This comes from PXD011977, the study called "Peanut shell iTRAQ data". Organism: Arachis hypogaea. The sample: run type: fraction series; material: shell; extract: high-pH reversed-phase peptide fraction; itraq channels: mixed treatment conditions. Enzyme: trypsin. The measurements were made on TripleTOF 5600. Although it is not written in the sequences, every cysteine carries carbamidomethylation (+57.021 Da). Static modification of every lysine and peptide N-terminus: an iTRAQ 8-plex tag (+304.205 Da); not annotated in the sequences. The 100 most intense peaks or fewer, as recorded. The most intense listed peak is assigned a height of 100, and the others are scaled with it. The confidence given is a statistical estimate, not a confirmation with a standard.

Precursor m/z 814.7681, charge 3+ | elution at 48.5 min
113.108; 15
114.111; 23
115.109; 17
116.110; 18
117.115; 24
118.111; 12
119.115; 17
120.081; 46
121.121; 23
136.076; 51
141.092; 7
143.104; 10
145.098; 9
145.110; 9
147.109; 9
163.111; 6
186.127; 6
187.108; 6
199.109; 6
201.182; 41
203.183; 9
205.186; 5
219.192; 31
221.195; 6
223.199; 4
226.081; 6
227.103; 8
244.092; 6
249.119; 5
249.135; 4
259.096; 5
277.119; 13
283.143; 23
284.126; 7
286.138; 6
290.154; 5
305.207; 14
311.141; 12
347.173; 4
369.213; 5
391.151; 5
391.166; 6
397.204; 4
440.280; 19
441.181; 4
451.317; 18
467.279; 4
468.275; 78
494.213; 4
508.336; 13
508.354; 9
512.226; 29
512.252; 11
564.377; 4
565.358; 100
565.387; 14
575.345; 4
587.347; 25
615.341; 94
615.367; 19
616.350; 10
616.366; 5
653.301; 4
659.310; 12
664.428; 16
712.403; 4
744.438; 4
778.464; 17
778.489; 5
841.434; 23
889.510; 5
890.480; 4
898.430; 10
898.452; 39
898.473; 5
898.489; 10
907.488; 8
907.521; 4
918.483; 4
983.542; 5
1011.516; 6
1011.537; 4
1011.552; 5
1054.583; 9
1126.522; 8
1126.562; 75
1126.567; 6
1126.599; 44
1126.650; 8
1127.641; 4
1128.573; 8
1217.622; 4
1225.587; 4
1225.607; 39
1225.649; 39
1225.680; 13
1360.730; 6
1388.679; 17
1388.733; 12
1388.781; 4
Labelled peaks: 451.32 y1; 508.34 y2; 565.36 y3; 664.43 y4; 778.46 y5; 907.52 y6; 1054.58 y7; 1217.62 y8; 468.28 b1; 615.34 b2; 712.40 b3; 841.43 b4; 898.45 b5; 1011.55 b6; 1126.57 b7; 1225.65 b8; 1388.68 b9; 889.51 y6-H2O; 890.48 y6-NH3; 440.28 a1; 587.35 a2; 983.54 a6; 199.11 PE-CO internal; 226.08 EN-H2O internal; 227.10 PE internal; 244.09 EN internal; 277.12 FE internal; 286.14 GID internal; 397.20 PEGI internal; 136.08 Imm-Y; 113.11 tag reporter; 114.11 tag reporter; 115.11 tag reporter; 116.11 tag reporter; 117.12 tag reporter; 118.11 tag reporter; 119.12 tag reporter; 121.12 tag reporter; 616.35 b2 isotope
Candidates:
1) YFPEGIDVYFENVGGK [near certain, 99%]
Modified residues: only the fixed ones | Formula: C101[13C]14H168N24[15N]2O32 | Error: +3.9 ppm | Neutral mass: 2441.282 Da | Order taken from the database: none